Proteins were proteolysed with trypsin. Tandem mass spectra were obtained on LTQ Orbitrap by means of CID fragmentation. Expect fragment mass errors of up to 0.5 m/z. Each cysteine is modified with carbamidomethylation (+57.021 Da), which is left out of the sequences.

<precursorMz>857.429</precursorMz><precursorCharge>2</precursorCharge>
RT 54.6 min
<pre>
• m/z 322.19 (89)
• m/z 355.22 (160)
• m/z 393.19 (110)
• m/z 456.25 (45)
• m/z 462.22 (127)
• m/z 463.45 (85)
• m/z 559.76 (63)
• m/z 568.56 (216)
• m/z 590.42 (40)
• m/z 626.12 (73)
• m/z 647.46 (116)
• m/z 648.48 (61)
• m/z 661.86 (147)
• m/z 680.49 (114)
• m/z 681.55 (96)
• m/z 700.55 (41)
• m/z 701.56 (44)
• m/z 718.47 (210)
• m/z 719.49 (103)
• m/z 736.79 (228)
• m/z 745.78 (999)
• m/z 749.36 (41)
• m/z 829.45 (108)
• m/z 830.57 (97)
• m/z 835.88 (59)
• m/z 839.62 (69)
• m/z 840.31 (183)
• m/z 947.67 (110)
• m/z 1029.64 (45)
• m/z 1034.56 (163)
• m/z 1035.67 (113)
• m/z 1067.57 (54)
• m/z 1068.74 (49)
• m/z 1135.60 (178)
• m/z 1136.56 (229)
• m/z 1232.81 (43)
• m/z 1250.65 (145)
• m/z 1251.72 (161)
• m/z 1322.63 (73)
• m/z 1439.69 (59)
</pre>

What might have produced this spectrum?
[Gln->pyro-Glu]-QLPAADTSTQAGKWEK - firm, 99%

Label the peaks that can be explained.
y3 = 462.22, y4 = 590.42, y5 = 647.46, y6 = 718.47, y8 = 947.67, y9 = 1034.56, y10 = 1135.60, y10^2+ = 568.56, y11 = 1250.65, y11^2+ = 626.12, y14^2+ = 745.78, b3 = 322.19, b4 = 393.19, b7 = 680.49, b11 = 1067.57, y6-18 = 700.55, y7-17 = 829.45, b8-18 = 749.36, y5 13C = 648.48, y6 13C = 719.49, y9 13C = 1035.67

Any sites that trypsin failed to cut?
n = 1; after K13.

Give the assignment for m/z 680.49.
Assignment for m/z 680.49: b7, i.e. the first 7 residues (QLPAADT), charge 1+.

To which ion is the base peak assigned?
m/z 745.78 represents y14^2+, namely the last 14 residues (PAADTSTQAGKWEK), charge 2+.